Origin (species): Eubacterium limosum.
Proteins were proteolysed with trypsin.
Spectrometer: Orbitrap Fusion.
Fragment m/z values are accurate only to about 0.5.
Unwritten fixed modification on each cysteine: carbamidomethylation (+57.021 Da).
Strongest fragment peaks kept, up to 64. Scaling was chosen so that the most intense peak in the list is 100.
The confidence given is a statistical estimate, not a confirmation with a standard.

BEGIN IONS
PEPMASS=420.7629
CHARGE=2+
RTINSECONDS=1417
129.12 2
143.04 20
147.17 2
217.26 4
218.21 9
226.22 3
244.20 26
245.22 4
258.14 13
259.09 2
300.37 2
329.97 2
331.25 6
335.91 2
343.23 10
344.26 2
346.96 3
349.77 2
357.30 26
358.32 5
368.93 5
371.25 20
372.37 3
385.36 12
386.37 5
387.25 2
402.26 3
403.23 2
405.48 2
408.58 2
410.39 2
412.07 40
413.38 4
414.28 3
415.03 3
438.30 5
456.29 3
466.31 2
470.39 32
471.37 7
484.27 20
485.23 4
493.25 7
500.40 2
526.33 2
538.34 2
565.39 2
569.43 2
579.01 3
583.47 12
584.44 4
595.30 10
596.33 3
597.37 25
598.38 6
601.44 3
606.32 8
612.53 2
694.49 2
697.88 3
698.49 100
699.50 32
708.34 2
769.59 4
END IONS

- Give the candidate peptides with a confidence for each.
  AADIILPK 99%

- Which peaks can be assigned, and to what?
  698.49,y6
412.07,precursor-H2O²⁺
699.50,y6 isotope
470.39,y4
357.30,y3
244.20,y2
597.37,b6
371.25,b4
484.27,b5
143.04,b2
258.14,b3
583.47,y5
385.36,y7²⁺
343.23,a4
471.37,y4 isotope
598.38,b6 isotope
358.32,y3 isotope
584.44,y5 isotope
485.23,b5 isotope
769.59,y7
226.22,y2-H2O
456.29,a5
372.37,b4 isotope
466.31,b5-H2O
694.49,b7
147.17,y1